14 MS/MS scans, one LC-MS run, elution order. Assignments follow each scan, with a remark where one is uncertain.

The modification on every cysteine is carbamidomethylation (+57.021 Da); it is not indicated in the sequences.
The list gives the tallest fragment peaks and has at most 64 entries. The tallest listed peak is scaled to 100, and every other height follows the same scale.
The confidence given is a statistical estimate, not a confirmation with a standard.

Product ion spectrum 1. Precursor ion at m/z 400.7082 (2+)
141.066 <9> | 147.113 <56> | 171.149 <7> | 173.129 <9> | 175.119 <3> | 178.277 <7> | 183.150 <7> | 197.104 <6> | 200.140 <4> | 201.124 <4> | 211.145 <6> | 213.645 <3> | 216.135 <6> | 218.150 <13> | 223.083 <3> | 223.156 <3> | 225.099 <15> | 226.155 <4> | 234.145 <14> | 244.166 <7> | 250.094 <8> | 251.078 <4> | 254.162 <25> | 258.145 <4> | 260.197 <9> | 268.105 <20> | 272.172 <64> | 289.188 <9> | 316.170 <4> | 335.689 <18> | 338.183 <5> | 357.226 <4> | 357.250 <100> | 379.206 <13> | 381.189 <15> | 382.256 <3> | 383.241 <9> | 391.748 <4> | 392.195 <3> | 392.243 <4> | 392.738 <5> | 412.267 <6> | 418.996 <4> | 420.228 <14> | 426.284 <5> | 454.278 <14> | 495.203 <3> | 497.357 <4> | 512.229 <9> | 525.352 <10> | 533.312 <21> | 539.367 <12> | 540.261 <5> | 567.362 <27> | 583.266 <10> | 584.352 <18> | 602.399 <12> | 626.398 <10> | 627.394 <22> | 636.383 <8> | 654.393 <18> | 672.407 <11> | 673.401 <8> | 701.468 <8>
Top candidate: (carb)-SHIMAAK
Confidence: 90%
Alternative assignments: none found
Precursor mass error: +1.0 ppm
Stretches of unproven order: none
Peak assignments: [(147.113, "y1"), (200.140, "y2-H2O"), (201.124, "y2-NH3"), (218.150, "y2"), (250.094, "b2-H2O"), (268.105, "b2"), (289.188, "y3"), (316.170, "internal-IMA"), (335.689, "y6++"), (381.189, "b3"), (392.195, "p-NH3++"), (420.228, "y4"), (512.229, "b4"), (533.312, "y5"), (583.266, "b5")]

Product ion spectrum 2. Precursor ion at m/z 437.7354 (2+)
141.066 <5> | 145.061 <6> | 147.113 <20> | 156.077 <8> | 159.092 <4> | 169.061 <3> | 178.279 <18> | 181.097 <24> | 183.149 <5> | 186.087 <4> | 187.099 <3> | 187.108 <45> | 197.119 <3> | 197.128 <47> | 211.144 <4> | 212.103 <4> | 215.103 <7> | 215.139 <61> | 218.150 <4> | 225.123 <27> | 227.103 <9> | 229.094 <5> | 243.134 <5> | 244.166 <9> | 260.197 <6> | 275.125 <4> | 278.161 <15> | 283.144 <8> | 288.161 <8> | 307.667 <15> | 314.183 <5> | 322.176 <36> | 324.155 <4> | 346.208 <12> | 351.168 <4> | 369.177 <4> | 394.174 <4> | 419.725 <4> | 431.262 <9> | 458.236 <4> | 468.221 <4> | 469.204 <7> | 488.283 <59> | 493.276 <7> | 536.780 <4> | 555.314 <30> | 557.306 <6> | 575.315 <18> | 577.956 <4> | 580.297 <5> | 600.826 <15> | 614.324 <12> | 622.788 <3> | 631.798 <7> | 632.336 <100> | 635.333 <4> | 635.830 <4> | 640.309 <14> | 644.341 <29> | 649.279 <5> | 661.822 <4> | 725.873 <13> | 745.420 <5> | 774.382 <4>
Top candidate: ELGSGGNIK
Confidence: 50%
Alternative assignments: ELGSGGNLK 50%
Peak assignments (top candidate): [(145.061, "internal-GS"), (147.113, "y1"), (215.139, "a2"), (225.123, "b2-H2O"), (229.094, "internal-GGN"), (243.134, "b2"), (260.197, "y2"), (288.161, "y6++"), (307.667, "y7-H2O++"), (369.177, "b4-H2O"), (431.262, "y4"), (488.283, "y5"), (557.306, "y6-H2O"), (575.315, "y6"), (614.324, "y7-H2O"), (632.336, "y7"), (745.420, "y8")]

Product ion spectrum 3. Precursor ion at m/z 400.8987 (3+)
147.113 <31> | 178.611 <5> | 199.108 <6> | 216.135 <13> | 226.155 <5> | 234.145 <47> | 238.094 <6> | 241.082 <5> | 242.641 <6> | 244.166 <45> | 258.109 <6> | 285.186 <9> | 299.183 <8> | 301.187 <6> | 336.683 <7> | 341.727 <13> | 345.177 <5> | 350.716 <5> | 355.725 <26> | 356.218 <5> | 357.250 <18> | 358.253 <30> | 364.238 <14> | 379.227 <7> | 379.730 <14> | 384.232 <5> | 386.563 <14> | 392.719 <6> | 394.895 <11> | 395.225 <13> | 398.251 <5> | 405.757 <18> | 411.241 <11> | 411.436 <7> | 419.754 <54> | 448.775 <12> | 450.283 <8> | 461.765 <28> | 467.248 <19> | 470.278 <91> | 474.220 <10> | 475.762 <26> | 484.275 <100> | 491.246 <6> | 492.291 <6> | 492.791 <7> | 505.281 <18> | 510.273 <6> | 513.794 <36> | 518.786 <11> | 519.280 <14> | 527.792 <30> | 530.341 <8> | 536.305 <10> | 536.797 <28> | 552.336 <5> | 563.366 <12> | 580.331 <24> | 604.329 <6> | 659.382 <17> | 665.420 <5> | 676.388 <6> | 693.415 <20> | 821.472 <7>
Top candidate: (carb)-RRQLIQESK
Confidence: 85%
Alternative assignments: none found
Precursor mass error: +0.7 ppm
Stretches of unproven order: R1-R2
Peak assignments: [(147.113, "y1"), (178.611, "b2++"), (216.135, "y2-H2O"), (234.145, "y2"), (242.641, "b3++"), (258.109, "internal-QE"), (299.183, "b4++"), (345.177, "y3-H2O"), (355.725, "b5++"), (356.218, "b2"), (394.895, "p-H2O+++"), (395.225, "p-NH3+++"), (398.251, "internal-RQL"), (411.241, "b6-NH3++"), (419.754, "b6++"), (467.248, "b3-NH3"), (474.220, "y4-NH3"), (475.762, "b7-NH3++"), (484.275, "b3"), (491.246, "y4"), (492.291, "y8-H2O++"), (492.791, "y8-H2O++ isotope"), (518.786, "b8-H2O++"), (519.280, "b8-NH3++"), (527.792, "b8++"), (580.331, "b4-NH3"), (604.329, "y5"), (693.415, "b5-NH3"), (821.472, "b6-NH3")]

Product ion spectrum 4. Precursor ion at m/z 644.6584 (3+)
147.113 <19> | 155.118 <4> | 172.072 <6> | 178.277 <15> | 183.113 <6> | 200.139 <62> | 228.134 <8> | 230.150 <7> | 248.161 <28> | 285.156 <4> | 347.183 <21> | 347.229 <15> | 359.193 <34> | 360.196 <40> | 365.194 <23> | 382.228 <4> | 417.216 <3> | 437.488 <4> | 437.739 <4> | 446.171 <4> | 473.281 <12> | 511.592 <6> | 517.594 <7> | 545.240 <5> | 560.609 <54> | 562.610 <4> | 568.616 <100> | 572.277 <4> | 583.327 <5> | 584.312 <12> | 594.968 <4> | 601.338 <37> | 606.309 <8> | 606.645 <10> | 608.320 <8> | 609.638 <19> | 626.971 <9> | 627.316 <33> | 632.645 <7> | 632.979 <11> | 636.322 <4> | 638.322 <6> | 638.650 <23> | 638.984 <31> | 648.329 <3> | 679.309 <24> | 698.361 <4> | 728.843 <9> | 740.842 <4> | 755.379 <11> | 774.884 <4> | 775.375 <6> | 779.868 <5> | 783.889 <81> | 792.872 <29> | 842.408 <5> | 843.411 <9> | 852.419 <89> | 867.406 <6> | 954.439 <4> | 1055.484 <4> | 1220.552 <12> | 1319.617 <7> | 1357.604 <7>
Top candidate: NIHGNALRTSGSSSSDVTK picked at isotope +1
Confidence: 99%
Alternative assignments: none found
From protein: Cytospin-B (SPECC1, Q5M775)
Protein positions: 303-321
Organism: Homo sapiens
Stretches of unproven order: A6-R8, G11-S13, S14-D16
Peak assignments: [(147.113, "y1"), (172.072, "internal-GN"), (200.139, "a2"), (228.134, "b2"), (230.150, "y2-H2O"), (248.161, "y2"), (347.183, "b3-H2O"), (347.229, "y3"), (365.194, "b3"), (568.616, "y17+++"), (606.309, "y18+++"), (606.645, "y18+++ isotope"), (636.322, "y6"), (638.322, "p-H2O+++"), (638.650, "p-NH3+++"), (638.984, "p-NH3+++ isotope"), (648.329, "b13++"), (698.361, "y14++"), (755.379, "y15++"), (774.884, "y16-H2O++"), (775.375, "y16-NH3++"), (783.889, "y16++"), (792.872, "b16++"), (842.408, "b17++"), (843.411, "y17-H2O++"), (852.419, "y17++"), (867.406, "y9"), (954.439, "y10"), (1055.484, "y11")]

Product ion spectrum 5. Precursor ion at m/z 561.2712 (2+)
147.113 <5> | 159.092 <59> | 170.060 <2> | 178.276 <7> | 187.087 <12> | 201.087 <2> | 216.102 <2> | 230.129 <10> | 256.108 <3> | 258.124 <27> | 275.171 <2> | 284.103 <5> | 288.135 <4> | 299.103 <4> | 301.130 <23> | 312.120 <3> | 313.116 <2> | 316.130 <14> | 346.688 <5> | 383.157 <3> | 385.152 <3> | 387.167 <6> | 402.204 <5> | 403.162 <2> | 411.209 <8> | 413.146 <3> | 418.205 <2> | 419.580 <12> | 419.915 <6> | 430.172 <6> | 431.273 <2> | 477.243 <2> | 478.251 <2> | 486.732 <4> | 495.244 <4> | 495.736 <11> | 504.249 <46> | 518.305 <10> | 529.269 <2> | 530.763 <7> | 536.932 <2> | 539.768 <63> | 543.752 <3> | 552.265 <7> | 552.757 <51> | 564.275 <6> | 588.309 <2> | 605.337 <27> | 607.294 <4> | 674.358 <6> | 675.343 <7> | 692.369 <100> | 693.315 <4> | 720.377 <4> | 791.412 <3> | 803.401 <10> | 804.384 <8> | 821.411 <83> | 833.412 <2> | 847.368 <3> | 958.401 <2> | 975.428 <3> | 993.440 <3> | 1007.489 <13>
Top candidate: (carb)-AWESSSRQK
Confidence: 60%
Alternative assignments: none found
Peak assignments: [(147.113, "y1"), (159.092, "imm. W"), (275.171, "y2"), (288.135, "internal-WE-CO"), (301.130, "b2"), (316.130, "internal-WE"), (346.688, "y6++"), (385.152, "internal-WES-H2O"), (402.204, "y7-H2O++"), (403.162, "internal-WES"), (411.209, "y7++"), (418.205, "internal-SSSR"), (430.172, "b3"), (431.273, "y3"), (495.244, "y8-H2O++"), (495.736, "y8-NH3++"), (504.249, "y8++"), (518.305, "y4"), (552.265, "p-H2O++"), (552.757, "p-NH3++"), (588.309, "y5-NH3"), (605.337, "y5"), (674.358, "y6-H2O"), (675.343, "y6-NH3"), (692.369, "y6"), (803.401, "y7-H2O"), (804.384, "y7-NH3"), (821.411, "y7"), (847.368, "b7"), (958.401, "b8-NH3"), (975.428, "b8"), (1007.489, "y8")]

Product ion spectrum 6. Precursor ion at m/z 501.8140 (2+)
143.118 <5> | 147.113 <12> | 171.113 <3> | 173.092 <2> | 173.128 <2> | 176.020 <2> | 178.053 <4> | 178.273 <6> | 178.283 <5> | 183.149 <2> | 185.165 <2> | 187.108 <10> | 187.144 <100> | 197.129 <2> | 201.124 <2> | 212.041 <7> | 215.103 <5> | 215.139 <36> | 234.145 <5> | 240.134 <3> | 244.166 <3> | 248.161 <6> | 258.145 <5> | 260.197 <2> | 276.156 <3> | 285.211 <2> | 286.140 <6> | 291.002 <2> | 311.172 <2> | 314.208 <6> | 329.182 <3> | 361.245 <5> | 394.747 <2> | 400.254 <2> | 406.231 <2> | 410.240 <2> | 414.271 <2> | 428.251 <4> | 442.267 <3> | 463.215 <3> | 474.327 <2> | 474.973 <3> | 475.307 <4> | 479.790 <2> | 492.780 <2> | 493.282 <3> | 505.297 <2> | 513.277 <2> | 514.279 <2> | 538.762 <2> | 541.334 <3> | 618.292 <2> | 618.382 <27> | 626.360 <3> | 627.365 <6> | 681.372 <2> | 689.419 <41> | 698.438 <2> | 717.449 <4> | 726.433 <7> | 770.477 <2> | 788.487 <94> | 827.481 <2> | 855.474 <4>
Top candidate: TIVAGSLITK
Confidence: 99%
Alternative assignments: none found
Precursor mass error: +1.3 ppm
From protein: Pre-mRNA-processing factor 40 homolog A (PRPF40A, O75400)
Protein positions: 224-233
Organism: Homo sapiens
Stretches of unproven order: T1-I2
Peak assignments: [(143.118, "internal-VA-CO"), (147.113, "y1"), (171.113, "internal-VA"), (173.128, "internal-SL-CO"), (187.144, "a2"), (197.129, "b2-H2O"), (201.124, "internal-SL"), (215.139, "b2"), (240.134, "internal-GSL-H2O"), (248.161, "y2"), (258.145, "internal-GSL"), (314.208, "b3"), (329.182, "internal-AGSL"), (361.245, "y3"), (394.747, "y8++"), (414.271, "a5"), (442.267, "b5"), (474.327, "y4"), (618.382, "y6"), (689.419, "y7"), (770.477, "y8-H2O"), (788.487, "y8")]

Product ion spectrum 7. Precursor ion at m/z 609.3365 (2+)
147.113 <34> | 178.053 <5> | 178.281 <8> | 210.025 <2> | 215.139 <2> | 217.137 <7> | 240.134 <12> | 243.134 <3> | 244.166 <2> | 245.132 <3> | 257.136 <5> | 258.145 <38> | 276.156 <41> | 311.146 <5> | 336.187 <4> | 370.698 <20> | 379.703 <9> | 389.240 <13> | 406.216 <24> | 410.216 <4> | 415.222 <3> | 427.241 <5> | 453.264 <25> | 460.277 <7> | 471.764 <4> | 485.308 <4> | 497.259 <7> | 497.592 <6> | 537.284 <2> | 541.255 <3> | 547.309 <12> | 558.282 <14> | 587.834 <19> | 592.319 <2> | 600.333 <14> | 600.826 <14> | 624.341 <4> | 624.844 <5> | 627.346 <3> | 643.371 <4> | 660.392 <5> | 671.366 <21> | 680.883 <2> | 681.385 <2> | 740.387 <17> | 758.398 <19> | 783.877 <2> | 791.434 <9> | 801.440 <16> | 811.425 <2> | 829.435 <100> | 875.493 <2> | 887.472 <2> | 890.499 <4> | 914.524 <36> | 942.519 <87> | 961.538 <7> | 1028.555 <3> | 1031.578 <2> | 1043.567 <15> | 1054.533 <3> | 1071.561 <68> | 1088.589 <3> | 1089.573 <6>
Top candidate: (carb)-GRAVMISAIEK
Confidence: 80%
Alternative assignments: none found
Peak assignments: [(147.113, "y1"), (215.139, "internal-IE-CO"), (217.137, "internal-MI-CO"), (243.134, "internal-IE"), (245.132, "internal-MI"), (257.136, "b2"), (258.145, "y2-H2O"), (276.156, "y2"), (311.146, "b3-NH3"), (336.187, "b6++"), (370.698, "b7-H2O++"), (379.703, "b7++"), (389.240, "y3"), (406.216, "b8-H2O++"), (410.216, "b4-NH3"), (415.222, "b8++"), (427.241, "b4"), (460.277, "y4"), (471.764, "b9++"), (541.255, "b5-NH3"), (547.309, "y5"), (558.282, "b5"), (600.333, "p-H2O++"), (600.826, "p-NH3++"), (643.371, "y6-NH3"), (660.392, "y6"), (671.366, "b6"), (740.387, "b7-H2O"), (758.398, "b7"), (791.434, "y7"), (801.440, "a8"), (811.425, "b8-H2O"), (829.435, "b8"), (890.499, "y8"), (914.524, "a9"), (942.519, "b9"), (961.538, "y9"), (1043.567, "a10"), (1054.533, "b10-NH3"), (1071.561, "b10")]

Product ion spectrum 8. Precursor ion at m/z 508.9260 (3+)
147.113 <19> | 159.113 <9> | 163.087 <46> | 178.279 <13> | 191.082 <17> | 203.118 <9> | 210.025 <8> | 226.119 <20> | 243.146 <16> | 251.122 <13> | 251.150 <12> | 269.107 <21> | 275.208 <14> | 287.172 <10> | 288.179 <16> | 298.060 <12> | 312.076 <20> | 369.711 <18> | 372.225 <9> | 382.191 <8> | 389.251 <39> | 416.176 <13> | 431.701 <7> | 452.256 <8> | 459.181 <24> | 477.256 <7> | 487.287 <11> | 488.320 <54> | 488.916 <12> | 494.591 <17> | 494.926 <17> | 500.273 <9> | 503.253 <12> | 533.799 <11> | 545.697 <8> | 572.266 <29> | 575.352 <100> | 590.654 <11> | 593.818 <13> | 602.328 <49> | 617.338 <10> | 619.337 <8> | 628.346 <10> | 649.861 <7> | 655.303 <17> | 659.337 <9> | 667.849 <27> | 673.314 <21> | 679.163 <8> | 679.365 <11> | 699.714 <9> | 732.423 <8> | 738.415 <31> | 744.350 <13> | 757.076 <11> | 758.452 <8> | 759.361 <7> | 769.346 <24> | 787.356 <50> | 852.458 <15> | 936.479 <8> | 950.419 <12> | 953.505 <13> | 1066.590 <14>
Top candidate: (carb)-FMHLTNYSVNKK
Confidence: 90%
Alternative assignments: none found
Precursor mass error: +0.4 ppm
Stretches of unproven order: none
Peak assignments: [(147.113, "y1"), (163.087, "a1"), (191.082, "b1"), (243.146, "internal-NK"), (251.150, "internal-HL"), (269.107, "internal-MH"), (275.208, "y2"), (288.179, "y5++"), (369.711, "y6++"), (372.225, "y3-NH3"), (382.191, "internal-MHL"), (389.251, "y3"), (459.181, "b3"), (477.256, "y8++"), (488.320, "y4"), (503.253, "p-NH3+++"), (533.799, "y9++"), (572.266, "b4"), (575.352, "y5"), (593.818, "y10-NH3++"), (602.328, "y10++"), (655.303, "b5-H2O"), (659.337, "y11-NH3++"), (667.849, "y11++"), (673.314, "b5"), (738.415, "y6"), (759.361, "a6"), (769.346, "b6-H2O"), (787.356, "b6"), (852.458, "y7"), (936.479, "y8-NH3"), (950.419, "b7"), (953.505, "y8"), (1066.590, "y9")]

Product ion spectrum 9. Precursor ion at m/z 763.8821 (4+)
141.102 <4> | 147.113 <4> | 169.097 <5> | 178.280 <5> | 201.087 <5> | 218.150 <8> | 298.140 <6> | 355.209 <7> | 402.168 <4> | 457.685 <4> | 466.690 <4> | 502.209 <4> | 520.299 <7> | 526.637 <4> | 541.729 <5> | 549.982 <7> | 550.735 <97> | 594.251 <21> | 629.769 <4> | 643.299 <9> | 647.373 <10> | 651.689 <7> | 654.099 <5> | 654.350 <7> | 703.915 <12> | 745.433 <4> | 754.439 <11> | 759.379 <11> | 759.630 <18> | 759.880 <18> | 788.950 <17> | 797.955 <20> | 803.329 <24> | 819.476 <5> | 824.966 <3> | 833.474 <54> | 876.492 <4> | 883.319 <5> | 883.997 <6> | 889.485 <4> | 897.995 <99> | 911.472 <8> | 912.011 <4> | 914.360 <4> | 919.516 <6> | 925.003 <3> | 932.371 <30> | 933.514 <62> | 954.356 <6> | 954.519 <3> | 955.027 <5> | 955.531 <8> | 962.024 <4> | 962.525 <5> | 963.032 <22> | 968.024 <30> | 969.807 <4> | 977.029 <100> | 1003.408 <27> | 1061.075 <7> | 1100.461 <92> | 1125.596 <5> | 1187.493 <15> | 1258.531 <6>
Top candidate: (carb)-QQRINLDRLIITSAEASPAECCQHAK
Confidence: 85%
Alternative assignments: none found
Precursor mass error: +0.5 ppm
Stretches of unproven order: Q1-D7, R8-I10, C22-Q23
Peak assignments: [(141.102, "internal-PA-CO"), (147.113, "y1"), (169.097, "internal-PA"), (201.087, "internal-AE"), (218.150, "y2"), (298.140, "internal-PAE"), (355.209, "y3"), (402.168, "y6++"), (457.685, "y7-H2O++"), (466.690, "y7++"), (502.209, "y8++"), (541.729, "y9-H2O++"), (550.735, "y9++"), (594.251, "y10++"), (629.769, "y11++"), (643.299, "y5"), (647.373, "b10++"), (651.689, "b17+++"), (703.915, "b11++"), (745.433, "b12-H2O++"), (754.439, "b12++"), (759.379, "p-H2O++++"), (759.630, "p-NH3++++"), (759.880, "p-NH3++++ isotope"), (788.950, "b13-H2O++"), (797.955, "b13++"), (803.329, "y6"), (824.966, "b14-NH3++"), (833.474, "b14++"), (889.485, "b15-NH3++"), (897.995, "b15++"), (911.472, "b7"), (914.360, "y7-H2O"), (925.003, "b16-NH3++"), (932.371, "y7"), (933.514, "b16++"), (968.024, "b17-H2O++"), (977.029, "b17++"), (1003.408, "y8"), (1061.075, "b19++"), (1100.461, "y9"), (1125.596, "b20++"), (1187.493, "y10"), (1258.531, "y11")]

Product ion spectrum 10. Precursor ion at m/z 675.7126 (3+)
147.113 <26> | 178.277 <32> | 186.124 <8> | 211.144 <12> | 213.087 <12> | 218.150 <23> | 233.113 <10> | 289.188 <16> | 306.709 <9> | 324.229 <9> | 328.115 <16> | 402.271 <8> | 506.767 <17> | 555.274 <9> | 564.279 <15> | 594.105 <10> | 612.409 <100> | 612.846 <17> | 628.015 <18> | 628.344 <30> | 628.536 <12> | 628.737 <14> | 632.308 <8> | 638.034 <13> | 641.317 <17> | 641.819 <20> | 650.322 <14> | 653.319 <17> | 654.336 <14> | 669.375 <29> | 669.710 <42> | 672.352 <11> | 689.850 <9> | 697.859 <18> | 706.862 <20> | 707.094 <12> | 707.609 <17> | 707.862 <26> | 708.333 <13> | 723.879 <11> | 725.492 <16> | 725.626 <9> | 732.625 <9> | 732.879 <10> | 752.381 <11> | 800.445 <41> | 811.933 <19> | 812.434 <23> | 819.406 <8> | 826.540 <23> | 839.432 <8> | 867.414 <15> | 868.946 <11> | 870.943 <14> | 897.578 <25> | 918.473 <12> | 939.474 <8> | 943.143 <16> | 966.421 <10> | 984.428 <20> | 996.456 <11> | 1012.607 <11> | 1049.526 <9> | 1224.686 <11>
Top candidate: ECIRLKPDDATIPLLAAK picked at isotope +1
Confidence: 99%
Alternative assignments: none found
Stretches of unproven order: E1-L5, P7-D8, P13-L14
Peak assignments: [(147.113, "y1"), (211.144, "internal-IP"), (213.087, "internal-PD"), (218.150, "y2"), (289.188, "y3"), (306.709, "y6++"), (324.229, "internal-IPL"), (328.115, "internal-PDD"), (402.271, "y4"), (506.767, "b8++"), (555.274, "b9-H2O++"), (564.279, "b9++"), (612.409, "y6"), (612.846, "y12++"), (641.317, "b11-H2O++"), (641.819, "b11-H2O++ isotope"), (650.322, "b11++"), (654.336, "b5-H2O"), (669.375, "p-H2O+++"), (669.710, "p-NH3+++"), (672.352, "b5"), (697.859, "b12-H2O++"), (706.862, "b12++"), (725.492, "y7"), (800.445, "b6"), (811.933, "b14++"), (812.434, "b14++ isotope"), (826.540, "y8"), (897.578, "y9"), (1012.607, "y10"), (1224.686, "y12")]

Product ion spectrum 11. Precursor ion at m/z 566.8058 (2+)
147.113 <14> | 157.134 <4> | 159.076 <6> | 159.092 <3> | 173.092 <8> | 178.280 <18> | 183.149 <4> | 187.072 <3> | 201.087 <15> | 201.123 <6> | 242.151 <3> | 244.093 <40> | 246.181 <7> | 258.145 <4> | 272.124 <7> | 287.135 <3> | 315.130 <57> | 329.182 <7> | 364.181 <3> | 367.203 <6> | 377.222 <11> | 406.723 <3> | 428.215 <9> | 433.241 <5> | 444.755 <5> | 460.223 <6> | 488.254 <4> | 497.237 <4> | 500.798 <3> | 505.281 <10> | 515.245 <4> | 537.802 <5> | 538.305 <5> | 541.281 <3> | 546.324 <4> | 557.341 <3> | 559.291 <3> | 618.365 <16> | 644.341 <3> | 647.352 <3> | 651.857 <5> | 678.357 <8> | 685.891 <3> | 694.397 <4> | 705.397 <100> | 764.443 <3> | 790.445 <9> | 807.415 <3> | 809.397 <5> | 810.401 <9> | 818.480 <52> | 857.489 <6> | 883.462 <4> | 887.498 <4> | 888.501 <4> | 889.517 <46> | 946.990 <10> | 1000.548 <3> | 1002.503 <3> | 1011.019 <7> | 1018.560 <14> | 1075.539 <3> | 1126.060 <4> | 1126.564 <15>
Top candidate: (carb)-AEAISLQMVK
Confidence: 90%
Alternative assignments: none found
Precursor mass error: +1.1 ppm
From protein: TBC1 domain family member 15 (TBC1D15, Q8TC07)
Protein positions: 607-616
Organism: Homo sapiens
Stretches of unproven order: none
Peak assignments: [(147.113, "y1"), (173.092, "internal-EA-CO"), (201.087, "internal-EA"), (201.123, "internal-IS"), (242.151, "internal-LQ"), (244.093, "b2"), (246.181, "y2"), (287.135, "a3"), (315.130, "b3"), (329.182, "internal-SLQ"), (377.222, "y3"), (428.215, "b4"), (460.223, "internal-SLQM"), (488.254, "y4-NH3"), (497.237, "b5-H2O"), (505.281, "y4"), (515.245, "b5"), (618.365, "y5"), (705.397, "y6"), (818.480, "y7"), (889.517, "y8"), (1000.548, "y9-H2O"), (1018.560, "y9")]

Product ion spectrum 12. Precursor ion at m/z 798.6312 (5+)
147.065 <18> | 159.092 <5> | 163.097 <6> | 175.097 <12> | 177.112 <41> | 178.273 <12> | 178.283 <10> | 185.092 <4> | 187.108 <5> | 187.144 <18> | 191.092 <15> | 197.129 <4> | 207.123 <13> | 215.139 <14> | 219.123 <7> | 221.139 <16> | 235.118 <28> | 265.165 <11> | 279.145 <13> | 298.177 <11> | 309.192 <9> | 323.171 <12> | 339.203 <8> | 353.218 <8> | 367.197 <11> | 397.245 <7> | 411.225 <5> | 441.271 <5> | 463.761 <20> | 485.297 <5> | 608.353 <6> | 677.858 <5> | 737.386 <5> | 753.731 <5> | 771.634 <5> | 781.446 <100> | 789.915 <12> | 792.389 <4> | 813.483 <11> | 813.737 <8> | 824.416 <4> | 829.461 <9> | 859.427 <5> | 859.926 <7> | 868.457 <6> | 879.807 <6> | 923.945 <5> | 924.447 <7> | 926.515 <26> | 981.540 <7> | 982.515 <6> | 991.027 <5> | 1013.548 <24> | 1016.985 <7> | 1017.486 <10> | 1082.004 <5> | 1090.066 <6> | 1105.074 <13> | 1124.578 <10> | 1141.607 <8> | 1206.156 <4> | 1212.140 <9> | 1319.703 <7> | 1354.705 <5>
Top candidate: ITTIPVCYRNLRHLQTITLDNNPLQSPPAQICIK picked at isotope +1
Confidence: 45%
Alternative assignments: none found
Peak assignments: [(187.144, "a2"), (197.129, "b2-H2O"), (215.139, "b2"), (298.177, "b3-H2O"), (339.203, "internal-PLQ"), (463.761, "y8++"), (829.461, "y7"), (879.807, "b22+++"), (926.515, "y8"), (1013.548, "y9"), (1124.578, "y10-NH3"), (1141.607, "y10")]

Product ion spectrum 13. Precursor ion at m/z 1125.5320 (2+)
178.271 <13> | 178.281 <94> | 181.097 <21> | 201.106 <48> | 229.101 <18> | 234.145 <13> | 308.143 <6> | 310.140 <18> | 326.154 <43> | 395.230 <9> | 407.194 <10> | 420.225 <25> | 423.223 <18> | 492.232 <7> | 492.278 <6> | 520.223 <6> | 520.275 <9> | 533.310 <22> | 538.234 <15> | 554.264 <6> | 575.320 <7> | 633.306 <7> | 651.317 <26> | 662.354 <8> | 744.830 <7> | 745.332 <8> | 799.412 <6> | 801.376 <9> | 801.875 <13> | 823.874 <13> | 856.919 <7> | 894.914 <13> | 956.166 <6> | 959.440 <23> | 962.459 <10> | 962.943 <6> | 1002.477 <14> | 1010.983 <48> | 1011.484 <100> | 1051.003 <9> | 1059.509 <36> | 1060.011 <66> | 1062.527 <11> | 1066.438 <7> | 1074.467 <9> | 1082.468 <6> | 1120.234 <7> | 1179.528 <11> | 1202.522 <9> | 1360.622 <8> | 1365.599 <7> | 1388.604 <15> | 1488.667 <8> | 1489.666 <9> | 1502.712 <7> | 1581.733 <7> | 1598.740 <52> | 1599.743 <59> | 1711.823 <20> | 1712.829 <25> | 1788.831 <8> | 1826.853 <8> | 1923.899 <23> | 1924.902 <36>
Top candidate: MPPPDLPLWQDCHELWSK picked at isotope +1
Confidence: 99%
Alternative assignments: none found
Stretches of unproven order: P7-L8, S17-K18
Peak assignments: [(201.106, "a2"), (229.101, "b2"), (234.145, "y2"), (308.143, "b3-H2O"), (310.140, "internal-PPD"), (326.154, "b3"), (407.194, "internal-PPPD"), (420.225, "y3"), (423.223, "internal-PPDL"), (520.223, "b5-H2O"), (520.275, "internal-PPPDL"), (533.310, "y4"), (538.234, "b5"), (633.306, "b6-H2O"), (651.317, "b6"), (662.354, "y5"), (799.412, "y6"), (959.440, "y7"), (962.459, "y15++"), (1002.477, "y16-NH3++"), (1010.983, "y16++"), (1011.484, "y16++ isotope"), (1051.003, "y17-NH3++"), (1059.509, "y17++"), (1060.011, "y17++ isotope"), (1074.467, "y8"), (1202.522, "y9"), (1388.604, "y10"), (1598.740, "y12"), (1599.743, "y12 isotope"), (1711.823, "y13"), (1712.829, "y13 isotope"), (1826.853, "y14"), (1923.899, "y15"), (1924.902, "y15 isotope")]

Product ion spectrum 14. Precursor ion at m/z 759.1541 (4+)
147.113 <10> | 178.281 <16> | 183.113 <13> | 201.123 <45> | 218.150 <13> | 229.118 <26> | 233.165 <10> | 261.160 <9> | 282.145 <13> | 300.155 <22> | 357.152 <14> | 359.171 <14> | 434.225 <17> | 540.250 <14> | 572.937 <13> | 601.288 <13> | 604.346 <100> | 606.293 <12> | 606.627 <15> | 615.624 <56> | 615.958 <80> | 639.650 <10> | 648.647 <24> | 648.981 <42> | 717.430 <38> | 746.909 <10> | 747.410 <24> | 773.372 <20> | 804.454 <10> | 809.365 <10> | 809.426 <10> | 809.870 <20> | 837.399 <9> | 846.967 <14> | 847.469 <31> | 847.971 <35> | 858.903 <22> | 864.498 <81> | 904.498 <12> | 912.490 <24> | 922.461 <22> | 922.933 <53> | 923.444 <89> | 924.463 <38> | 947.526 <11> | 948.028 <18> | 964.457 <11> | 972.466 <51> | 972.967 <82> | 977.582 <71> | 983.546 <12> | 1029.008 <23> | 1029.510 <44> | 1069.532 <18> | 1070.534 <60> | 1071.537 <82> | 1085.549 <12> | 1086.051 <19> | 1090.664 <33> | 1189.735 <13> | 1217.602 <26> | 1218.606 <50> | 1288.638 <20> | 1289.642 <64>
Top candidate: unidentified

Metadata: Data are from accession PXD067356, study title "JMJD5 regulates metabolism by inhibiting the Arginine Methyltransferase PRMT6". Species listed for the study: Homo sapiens and Mus musculus. The sample: genotype: JMJD5 wild type. Protease: trypsin. Peptides were fragmented with HCD and the spectra were recorded on Orbitrap Fusion Lumos.